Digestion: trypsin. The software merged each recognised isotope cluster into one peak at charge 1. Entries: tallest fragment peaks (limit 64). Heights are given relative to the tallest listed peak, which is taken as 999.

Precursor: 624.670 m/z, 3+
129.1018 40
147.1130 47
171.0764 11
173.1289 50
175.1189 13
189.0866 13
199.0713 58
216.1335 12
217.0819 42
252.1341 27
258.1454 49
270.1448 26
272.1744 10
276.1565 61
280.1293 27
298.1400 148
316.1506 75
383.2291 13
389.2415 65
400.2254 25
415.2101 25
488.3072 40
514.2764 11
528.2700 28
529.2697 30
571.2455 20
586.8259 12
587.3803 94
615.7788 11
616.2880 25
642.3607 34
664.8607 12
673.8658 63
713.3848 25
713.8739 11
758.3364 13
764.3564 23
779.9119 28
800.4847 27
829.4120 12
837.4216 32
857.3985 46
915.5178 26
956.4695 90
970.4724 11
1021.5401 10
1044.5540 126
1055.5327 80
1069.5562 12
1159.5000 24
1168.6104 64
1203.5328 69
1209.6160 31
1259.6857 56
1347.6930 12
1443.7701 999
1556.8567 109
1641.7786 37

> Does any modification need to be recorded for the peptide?
None.

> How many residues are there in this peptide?
Its length is 17 residues.

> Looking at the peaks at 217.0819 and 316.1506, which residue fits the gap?
The residue matching the gap of 99.0687 is valine (V), residue mass 99.0684.

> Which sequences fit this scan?
ESVLPSSKEDNVVVIEK
Confidence: 0.99

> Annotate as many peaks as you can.
129.1018 -> y1-H2O; 147.1130 -> y1; 189.0866 -> a2; 199.0713 -> b2-H2O; 216.1335 -> internal SK; 217.0819 -> b2; 258.1454 -> y2-H2O; 276.1565 -> y2; 298.1400 -> b3-H2O; 316.1506 -> b3; 389.2415 -> y3; 488.3072 -> y4; 514.2764 -> y9-NH3++; 586.8259 -> y10++; 587.3803 -> y5; 664.8607 -> y12-H2O++; 673.8658 -> y12++; 713.3848 -> y13-H2O++; 713.8739 -> y13-NH3++; 800.4847 -> y7; 915.5178 -> y8; 1044.5540 -> y9; 1259.6857 -> y11; 1443.7701 -> y13; 1556.8567 -> y14

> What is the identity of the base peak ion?
For m/z 1443.7701, the assignment is y13: the last 13 residues (PSSKEDNVVVIEK), charge 1+.

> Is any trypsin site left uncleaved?
Total missed: 1 (after K8).

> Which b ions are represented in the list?
b2 and b3.